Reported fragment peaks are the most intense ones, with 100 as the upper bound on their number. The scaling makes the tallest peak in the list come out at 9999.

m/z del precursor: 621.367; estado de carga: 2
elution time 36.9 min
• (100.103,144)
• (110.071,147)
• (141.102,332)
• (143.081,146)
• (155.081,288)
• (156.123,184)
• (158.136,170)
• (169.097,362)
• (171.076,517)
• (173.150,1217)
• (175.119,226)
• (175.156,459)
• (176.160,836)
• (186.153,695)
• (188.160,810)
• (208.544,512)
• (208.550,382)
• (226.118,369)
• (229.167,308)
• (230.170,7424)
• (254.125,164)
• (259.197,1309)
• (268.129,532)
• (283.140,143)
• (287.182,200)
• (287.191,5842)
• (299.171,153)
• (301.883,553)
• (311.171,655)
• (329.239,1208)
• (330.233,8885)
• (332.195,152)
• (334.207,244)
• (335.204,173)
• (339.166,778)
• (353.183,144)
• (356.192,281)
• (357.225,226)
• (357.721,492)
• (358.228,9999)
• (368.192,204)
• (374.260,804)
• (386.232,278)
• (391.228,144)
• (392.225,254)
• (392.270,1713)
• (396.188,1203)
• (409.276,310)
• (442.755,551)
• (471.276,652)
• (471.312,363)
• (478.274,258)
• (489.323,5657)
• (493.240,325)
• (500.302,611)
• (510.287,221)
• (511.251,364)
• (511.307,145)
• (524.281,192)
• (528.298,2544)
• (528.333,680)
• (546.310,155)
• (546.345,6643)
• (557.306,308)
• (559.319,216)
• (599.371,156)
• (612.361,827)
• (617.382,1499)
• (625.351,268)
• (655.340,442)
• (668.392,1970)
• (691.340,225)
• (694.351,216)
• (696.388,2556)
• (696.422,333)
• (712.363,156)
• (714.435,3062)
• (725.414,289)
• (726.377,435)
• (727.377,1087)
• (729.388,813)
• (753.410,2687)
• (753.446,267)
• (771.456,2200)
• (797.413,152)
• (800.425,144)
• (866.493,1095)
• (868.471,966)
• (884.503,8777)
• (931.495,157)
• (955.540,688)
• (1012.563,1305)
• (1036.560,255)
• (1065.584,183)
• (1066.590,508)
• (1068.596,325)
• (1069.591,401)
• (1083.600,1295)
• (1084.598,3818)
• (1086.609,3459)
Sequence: [TMT6plex]-GAP[Oxidation]GPAGP[Oxidation]K[TMT6plex]
ID confidence: fairly confident
Could also be: none
Elemental formula: C49[13C]8H94N12[15N]2O16 | Bonds covered: 7 of 8 | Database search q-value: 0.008 | Source protein: Collagen alpha-1(I) chain (Col1a1, P11087) | Organism: Mus musculus | Neutral mass: 1240.719 Da | Order taken from the database: P8-K9
Marked peaks: y2+ (489.323) | y3+ (546.345) | y4+ (617.382) | y5+ (714.435) | y5++ (357.721) | y6+ (771.456) | y6++ (386.232) | y7+ (884.503) | y7++ (442.755) | y8+ (955.540) | y8++ (478.274) | b1+ (287.191) | b2+ (358.228) | b3+ (471.276) | b4+ (528.298) | b5+ (625.351) | b6+ (696.388) | b7+ (753.410) | y2-H2O+ (471.312) | y3-H2O+ (528.333) | y4-H2O+ (599.371) | b4-H2O+ (510.287) | a1+ (259.197) | a2+ (330.233) | a4+ (500.302) | a6+ (668.392) | a7+ (725.414) | parent-H2O++ (612.361) | internal-PA-CO (141.102) | internal-P[Oxidation]G-CO (143.081) | internal-GP (155.081) | internal-PA (169.097) | internal-P[Oxidation]G (171.076) | internal-GPA (226.118) | internal-P[Oxidation]GP (268.129) | internal-GPAG (283.140) | internal-AP[Oxidation]GP (339.166) | internal-P[Oxidation]GPAG (396.188) | whole tag (230.170)

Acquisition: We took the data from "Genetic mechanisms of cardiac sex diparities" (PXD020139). Sample source (organism): Mus musculus. Recorded for this sample: material: heart; mixed conditions: sexes and strains or genotypes in one TMT set; fraction: 3. Enzymatic digestion was performed using trypsin. Instrument: Q Exactive HF (fragmentation by HCD).